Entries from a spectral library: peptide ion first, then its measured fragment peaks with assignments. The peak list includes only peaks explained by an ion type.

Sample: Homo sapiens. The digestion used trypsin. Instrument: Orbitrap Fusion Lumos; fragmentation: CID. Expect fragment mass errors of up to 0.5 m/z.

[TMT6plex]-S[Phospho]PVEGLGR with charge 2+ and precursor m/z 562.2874
397.22;445 "b1"
402.27;319 "y4"
466.32;36 "a2"
495.10;132 "b3-H3PO4"
531.12;111 "y5"
553.29;647 "parent-H2O^2"
593.38;75 "b3"
624.27;92 "b4-H3PO4"
709.32;41 "y7-H2O"
722.22;165 "b4"
727.33;999 "y7"
728.45;69 "y7+i"
794.42;47 "b6-H3PO4"
892.33;60 "b6"
Chance of being right: 0.99

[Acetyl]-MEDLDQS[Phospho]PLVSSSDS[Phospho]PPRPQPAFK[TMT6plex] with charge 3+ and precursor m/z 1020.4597
458.94;31 "y6^2"
531.14;37 "b4"
634.14;168 "y9^2"
691.40;48 "y4"
692.28;16 "y4+i"
717.57;90 "y10^2"
775.07;24 "y11^2"
818.78;84 "y12^2"
843.30;101 "b7-H3PO4"
844.37;48 "b7-H3PO4+i"
856.63;130 "y14-H3PO4^2"
862.09;164 "y13^2"
905.69;999 "y14^2"
941.12;31 "b7"
942.16;22 "b7+i"
955.41;168 "y15^2"
1002.50;20 "y16-H2O^2"
1011.05;25 "y17-H3PO4^2"
1060.35;260 "y17^2"
1143.88;146 "y18^2"
1152.37;75 "b10-H3PO4"
1153.47;34 "b10-H3PO4+i"
1250.43;158 "b10"
1251.53;148 "b10+i"
Chance of being right: 0.98

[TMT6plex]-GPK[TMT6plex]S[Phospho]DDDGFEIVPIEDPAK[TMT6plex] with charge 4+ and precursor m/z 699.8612
455.17;101 "b4^2"
499.94;378 "y7^2"
527.31;410 "y3-NH3"
528.44;75 "y3-NH3+i"
544.35;160 "y3"
545.23;59 "y3+i"
659.30;73 "y4"
661.36;85 "y10-H2O^2"
793.86;99 "b10^2"
850.59;318 "b11^2"
900.09;999 "b12^2"
998.45;127 "y7"
999.42;58 "y7+i"
Chance of being right: 0.99